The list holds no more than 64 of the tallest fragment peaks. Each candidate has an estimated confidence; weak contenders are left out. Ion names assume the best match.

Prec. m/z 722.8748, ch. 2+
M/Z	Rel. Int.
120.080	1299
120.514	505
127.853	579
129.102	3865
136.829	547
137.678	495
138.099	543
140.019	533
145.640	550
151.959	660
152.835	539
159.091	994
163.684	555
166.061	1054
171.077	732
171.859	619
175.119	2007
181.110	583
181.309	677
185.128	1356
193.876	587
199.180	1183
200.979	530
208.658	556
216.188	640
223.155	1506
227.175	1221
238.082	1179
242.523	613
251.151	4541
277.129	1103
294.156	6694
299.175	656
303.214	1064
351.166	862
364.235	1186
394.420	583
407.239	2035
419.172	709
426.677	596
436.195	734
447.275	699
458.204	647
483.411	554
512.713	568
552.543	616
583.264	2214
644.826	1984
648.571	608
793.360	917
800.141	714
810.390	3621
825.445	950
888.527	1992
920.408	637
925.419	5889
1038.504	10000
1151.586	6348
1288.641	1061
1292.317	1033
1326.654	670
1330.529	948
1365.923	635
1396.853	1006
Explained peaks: 175.119 (y1 +R), 436.195 (y3 +C[Carbamidomethyl]T), 583.264 (y4 +F), 810.390 (y6 +QV), 925.419 (y7 +D), 1038.504 (y8 +L), 1151.586 (y9 +L), 1288.641 (y10 +H), 644.826 (y10^2), 294.156 (b2 +[Carbamyl]-LH), 407.239 (b3 +L), 419.172 (y3-NH3), 793.360 (y6-NH3), 129.102 (a1), 199.180 (internal LL-CO), 223.155 (internal HL-CO), 227.175 (internal LL), 251.151 (internal HL), 364.235 (internal HLL), 120.080 (imm F)
Peptide: [Carbamyl]-LHLLDQVFC[Carbamidomethyl]TR
P(correct): 0.99
Lower-ranked matches: n/a
Modifications: carbamylation on the N-terminus and carbamidomethylation on C9; Chemical formula: C63H101N19O18S; Calculated monoisotopic mass: 1443.7293 Da; Protein match: FYVE, RhoGEF and PH domain-containing protein 3 (FGD3, Q5JSP0); Organism: Homo sapiens; Neutral mass: 1443.735 Da

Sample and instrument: This one is from Homo sapiens. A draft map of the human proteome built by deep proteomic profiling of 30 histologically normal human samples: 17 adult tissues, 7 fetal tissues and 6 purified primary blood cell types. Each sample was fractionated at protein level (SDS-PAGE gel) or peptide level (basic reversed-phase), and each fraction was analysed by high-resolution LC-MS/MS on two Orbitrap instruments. The sample: clinical group: histologically normal; time: adult; material: natural killer cells; extract: basic reversed-phase peptide fractionation; method: basic reversed-phase fractionation, LTQ Orbitrap Elite; fraction: 04. The protease here was trypsin. Fragmentation | HCD.